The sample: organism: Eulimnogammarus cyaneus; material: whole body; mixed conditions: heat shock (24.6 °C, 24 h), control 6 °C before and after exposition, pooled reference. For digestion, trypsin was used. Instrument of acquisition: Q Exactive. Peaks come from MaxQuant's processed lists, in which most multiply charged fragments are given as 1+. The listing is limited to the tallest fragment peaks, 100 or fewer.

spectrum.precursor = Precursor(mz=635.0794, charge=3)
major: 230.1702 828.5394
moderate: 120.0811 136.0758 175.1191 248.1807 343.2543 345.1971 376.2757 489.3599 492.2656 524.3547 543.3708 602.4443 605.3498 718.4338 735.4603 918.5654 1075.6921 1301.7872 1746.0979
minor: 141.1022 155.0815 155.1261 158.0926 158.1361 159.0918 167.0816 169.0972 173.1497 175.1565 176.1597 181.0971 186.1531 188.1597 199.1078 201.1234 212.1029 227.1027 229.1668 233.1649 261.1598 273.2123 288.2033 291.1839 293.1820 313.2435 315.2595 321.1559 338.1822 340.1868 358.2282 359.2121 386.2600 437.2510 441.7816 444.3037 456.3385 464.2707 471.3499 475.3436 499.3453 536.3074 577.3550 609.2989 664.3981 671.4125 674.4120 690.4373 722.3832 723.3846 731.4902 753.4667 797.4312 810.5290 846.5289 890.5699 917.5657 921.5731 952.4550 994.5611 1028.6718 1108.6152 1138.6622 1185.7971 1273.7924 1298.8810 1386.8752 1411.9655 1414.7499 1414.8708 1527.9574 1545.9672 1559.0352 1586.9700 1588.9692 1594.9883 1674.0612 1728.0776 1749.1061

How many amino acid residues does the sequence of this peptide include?
Residues: 10.

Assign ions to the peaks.
376.28	y1
489.36	y2
602.44	y3
731.49	y4
828.54	y5
1185.80	y6
1298.88	y7
1411.97	y8
1559.04	y9
345.20	b1
492.27	b2
605.35	b3
718.43	b4
1075.69	b5
1301.79	b7
1414.87	b8
1527.96	b9
471.35	y2-H2O
810.53	y5-H2O
464.27	a2
577.36	a3
690.44	a4
1273.79	a7
1386.88	a8
340.19	internal PEI
120.08	imm F
230.17	tag ion

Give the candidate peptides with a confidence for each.
(tmt)-DFLLK(tmt)PEILK(tmt), probability 99%

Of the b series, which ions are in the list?
b1, b2, b3, b4, b5, b7, b8 and b9.

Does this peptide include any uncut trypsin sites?
No missed sites.